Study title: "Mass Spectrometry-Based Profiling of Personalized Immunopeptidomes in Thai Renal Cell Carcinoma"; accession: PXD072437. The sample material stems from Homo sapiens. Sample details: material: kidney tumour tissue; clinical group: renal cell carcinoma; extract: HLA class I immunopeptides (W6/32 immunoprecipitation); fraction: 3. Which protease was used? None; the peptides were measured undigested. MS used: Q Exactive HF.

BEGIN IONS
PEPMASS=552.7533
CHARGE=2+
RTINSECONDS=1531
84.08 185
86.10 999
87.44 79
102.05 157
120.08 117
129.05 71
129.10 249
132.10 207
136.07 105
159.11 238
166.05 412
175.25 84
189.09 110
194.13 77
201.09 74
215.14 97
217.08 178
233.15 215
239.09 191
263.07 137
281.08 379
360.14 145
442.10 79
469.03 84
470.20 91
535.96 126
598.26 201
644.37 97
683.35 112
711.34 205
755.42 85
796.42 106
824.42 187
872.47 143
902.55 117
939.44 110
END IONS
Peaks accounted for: 166.05: y1 +M[+15.9949], 281.08: y2 +D, 470.20: b4, 598.26: b5 +Q, 711.34: b6 +L, 824.42: b7 +L, 939.44: b8 +D, 102.05: y1-64, 217.08: y2-64, 263.07: y2-18, 683.35: a6, 796.42: a7, 86.10: immonium L/I
Sequence: [-17.0265]-QRSDQLLDM[+15.9949]
Assignment confidence: 99%
Theoretical neutral mass: 1103.4917 Da
Intensity explained: 52%
Cleavages seen: 5 of 8
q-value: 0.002
Protein match: Vesicle-associated membrane protein 5 (VAMP5, O95183)
Residues: 39-47
Residues the ladder does not order: Q1-D4